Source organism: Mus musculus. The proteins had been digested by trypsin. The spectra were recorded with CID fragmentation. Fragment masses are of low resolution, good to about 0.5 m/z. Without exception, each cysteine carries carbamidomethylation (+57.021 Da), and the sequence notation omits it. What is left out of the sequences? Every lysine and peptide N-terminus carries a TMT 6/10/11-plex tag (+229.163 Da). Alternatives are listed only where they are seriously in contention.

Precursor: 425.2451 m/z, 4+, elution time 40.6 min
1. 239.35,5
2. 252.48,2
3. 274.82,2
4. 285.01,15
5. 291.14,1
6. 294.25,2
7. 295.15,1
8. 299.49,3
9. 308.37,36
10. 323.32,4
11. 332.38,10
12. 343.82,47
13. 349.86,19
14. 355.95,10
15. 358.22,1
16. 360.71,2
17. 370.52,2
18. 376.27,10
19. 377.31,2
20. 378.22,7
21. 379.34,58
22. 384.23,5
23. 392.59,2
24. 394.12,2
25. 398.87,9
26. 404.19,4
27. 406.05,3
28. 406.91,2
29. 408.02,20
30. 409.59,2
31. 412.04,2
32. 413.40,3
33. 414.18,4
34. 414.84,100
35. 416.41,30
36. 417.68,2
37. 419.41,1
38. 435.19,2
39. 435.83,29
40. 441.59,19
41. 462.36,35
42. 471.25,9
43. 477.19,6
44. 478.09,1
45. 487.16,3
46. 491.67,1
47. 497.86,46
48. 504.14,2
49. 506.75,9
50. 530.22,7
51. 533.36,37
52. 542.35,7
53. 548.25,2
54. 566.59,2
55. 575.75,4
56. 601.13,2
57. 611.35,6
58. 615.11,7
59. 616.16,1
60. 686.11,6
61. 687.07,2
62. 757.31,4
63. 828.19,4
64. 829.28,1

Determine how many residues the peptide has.
13 residues long.

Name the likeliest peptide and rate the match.
  QEQAAAPGPAATK, confident, 99%

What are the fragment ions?
y1+ 376.27; y2+ 477.19; y7++ 435.83; y8++ 471.25; y9++ 506.75; y10++ 542.35; b2+ 487.16; b3+ 615.11; b4++ 343.82; b5+ 757.31; b5++ 379.34; b6++ 414.84; b10++ 575.75; b11++ 611.35; y3-H2O+ 530.22; y9-H2O++ 497.86; y10-H2O++ 533.36; y1+ isotope 377.31; y2+ isotope 478.09; b3+ isotope 616.16

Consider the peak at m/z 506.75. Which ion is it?
The peak at m/z 506.75 is y9++: the last 9 residues (AAPGPAATK), charge 2+.